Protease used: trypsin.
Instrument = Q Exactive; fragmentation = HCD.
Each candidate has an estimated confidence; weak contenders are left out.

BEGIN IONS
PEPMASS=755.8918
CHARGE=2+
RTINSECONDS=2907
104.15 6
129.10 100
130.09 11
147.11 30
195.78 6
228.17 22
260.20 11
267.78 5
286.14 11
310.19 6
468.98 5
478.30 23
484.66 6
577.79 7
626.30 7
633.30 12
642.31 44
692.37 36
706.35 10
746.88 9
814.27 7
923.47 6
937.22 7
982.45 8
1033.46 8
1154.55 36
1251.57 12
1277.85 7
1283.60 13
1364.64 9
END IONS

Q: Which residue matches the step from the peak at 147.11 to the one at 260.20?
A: It works out to 113.09, which fits leucine or isoleucine (L/I) (residue mass 113.08).

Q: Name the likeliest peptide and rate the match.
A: VKESSGSKDDFAIK - 99%

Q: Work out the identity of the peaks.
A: 129.10 y1-18; 130.09 y1-17; 147.11 y1; 228.17 b2; 260.20 y2; 478.30 y4; 577.79 y11(2+); 626.30 b12(2+); 633.30 y12-18(2+); 642.31 y12(2+); 706.35 y13(2+); 746.88 p-18(2+); 923.47 y8; 1033.46 b10; 1154.55 y11; 1251.57 b12; 1283.60 y12

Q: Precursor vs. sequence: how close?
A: Referenced to the computed m/z of 755.8910, the error is +1.0 ppm.